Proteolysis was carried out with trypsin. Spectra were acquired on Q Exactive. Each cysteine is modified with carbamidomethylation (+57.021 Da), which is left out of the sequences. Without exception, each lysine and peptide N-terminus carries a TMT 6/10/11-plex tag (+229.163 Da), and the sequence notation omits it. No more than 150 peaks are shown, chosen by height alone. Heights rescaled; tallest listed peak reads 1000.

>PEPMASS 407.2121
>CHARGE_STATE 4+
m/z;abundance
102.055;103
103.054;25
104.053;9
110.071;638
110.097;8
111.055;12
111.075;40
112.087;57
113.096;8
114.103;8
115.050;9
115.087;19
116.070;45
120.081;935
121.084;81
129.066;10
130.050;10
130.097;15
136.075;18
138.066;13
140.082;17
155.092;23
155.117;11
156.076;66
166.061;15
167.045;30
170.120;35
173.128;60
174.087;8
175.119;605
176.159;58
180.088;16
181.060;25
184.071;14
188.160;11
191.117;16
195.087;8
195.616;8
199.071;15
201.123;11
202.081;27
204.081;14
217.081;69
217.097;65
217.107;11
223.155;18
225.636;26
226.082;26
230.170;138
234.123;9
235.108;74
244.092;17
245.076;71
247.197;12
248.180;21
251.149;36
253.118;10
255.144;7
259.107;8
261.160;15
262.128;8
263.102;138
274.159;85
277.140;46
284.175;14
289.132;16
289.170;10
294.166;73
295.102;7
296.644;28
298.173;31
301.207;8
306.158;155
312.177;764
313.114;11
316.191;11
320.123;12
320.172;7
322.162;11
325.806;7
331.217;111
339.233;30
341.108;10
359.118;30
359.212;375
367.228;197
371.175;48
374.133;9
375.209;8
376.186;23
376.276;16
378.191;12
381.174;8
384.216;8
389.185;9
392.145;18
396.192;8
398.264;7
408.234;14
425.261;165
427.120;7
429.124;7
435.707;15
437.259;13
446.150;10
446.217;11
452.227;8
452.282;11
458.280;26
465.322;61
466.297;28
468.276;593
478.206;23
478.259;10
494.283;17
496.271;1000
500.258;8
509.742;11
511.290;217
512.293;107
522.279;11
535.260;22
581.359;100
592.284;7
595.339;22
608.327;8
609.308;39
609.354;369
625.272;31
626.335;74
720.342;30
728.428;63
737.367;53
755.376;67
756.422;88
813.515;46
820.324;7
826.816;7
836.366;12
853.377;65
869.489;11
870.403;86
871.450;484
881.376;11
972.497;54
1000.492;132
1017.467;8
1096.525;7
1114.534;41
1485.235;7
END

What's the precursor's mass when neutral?
Mass (neutral) 1624.819 Da, computed as (m/z − 1.00728) × 4.

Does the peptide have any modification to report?
No modification to report.

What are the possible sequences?
EHLFDENSLHR
Est. probability: 99%

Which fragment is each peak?
* 175.12 = y(1)
* 312.18 = y(2)
* 425.26 = y(3)
* 626.34 = y(5)
* 755.38 = y(6)
* 378.19 = y(6)++
* 870.40 = y(7)
* 435.71 = y(7)++
* 1017.47 = y(8)
* 359.21 = b(1)
* 496.27 = b(2)
* 609.35 = b(3)
* 756.42 = b(4)
* 871.45 = b(5)
* 1000.49 = b(6)
* 1114.53 = b(7)
* 294.17 = y(2)-H2O
* 494.28 = y(4)-H2O
* 608.33 = y(5)-H2O
* 609.31 = y(5)-NH3
* 737.37 = y(6)-H2O
* 853.38 = y(7)-NH3
* 478.26 = b(2)-H2O
* 1096.53 = b(7)-H2O
* 592.28 = b(8)-H2O++
* 331.22 = a(1)
* 468.28 = a(2)
* 581.36 = a(3)
* 728.43 = a(4)
* 972.50 = a(6)
* 173.13 = internal SL-CO
* 174.09 = internal NS-CO
* 184.07 = internal NS-H2O
* 201.12 = internal SL
* 202.08 = internal NS
* 217.08 = internal DE-CO
* 223.16 = internal HL-CO
* 226.08 = internal EN-H2O
* 235.11 = internal FD-CO
* 244.09 = internal EN
* 245.08 = internal DE
* 251.15 = internal HL
* 261.16 = internal LF
* 263.10 = internal FD
* 341.11 = internal DEN-H2O
* 359.12 = internal DEN
* 374.13 = internal FDE-H2O
* 376.19 = internal LFD
* 392.15 = internal FDE
* 446.15 = internal DENS
* 452.23 = internal NSLH
* 102.06 = imm(E)
* 110.07 = imm(H)
* 112.09 = imm(R-NH3)
* 120.08 = imm(F)
* 230.17 = intact tag
* 111.08 = imm(H) 13C
* 121.08 = imm(F) 13C

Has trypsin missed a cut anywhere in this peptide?
None present.

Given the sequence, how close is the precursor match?
Error in ppm: +2.0 (calculated m/z 407.2113).

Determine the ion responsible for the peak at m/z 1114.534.
Identity of m/z 1114.534: b(7) - the first 7 residues (EHLFDEN), charge 1+.